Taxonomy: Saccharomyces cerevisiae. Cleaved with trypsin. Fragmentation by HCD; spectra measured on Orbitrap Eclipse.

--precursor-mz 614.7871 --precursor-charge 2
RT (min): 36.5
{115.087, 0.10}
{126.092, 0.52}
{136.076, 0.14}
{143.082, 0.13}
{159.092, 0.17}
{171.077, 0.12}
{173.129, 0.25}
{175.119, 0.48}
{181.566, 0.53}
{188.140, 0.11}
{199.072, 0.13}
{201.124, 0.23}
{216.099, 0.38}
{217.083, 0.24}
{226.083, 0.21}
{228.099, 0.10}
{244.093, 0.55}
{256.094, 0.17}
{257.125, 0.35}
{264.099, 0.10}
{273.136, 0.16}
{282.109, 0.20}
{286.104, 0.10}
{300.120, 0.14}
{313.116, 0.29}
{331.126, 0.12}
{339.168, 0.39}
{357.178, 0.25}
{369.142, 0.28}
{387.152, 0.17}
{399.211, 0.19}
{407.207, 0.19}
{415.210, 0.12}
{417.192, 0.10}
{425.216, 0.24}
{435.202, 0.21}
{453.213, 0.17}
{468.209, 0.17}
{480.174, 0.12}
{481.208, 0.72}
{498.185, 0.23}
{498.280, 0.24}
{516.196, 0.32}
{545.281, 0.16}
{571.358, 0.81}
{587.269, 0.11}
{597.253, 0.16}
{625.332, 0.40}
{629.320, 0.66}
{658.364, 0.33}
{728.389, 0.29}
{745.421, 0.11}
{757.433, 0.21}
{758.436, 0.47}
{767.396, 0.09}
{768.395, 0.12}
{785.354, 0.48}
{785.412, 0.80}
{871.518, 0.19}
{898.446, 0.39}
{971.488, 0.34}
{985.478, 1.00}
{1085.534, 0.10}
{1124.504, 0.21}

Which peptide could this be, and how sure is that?
1. NESLC[Carbamidomethyl]SIYSR - confident

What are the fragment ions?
{"y(1)": 175.12, "y(3)": 425.22, "y(5)": 625.33, "y(7)": 898.45, "y(8)": 985.48, "b(2)": 244.09, "b(3)": 331.13, "y(3)-H2O": 407.21, "b(2)-H2O": 226.08, "b(3)-H2O": 313.12, "a(2)": 216.10, "imm Y": 136.08}
Probably co-isolated: LDQLVIQQNR (2+), giving b(3) 357.18, y(4) 545.28, y(5) 658.36, y(6) 757.43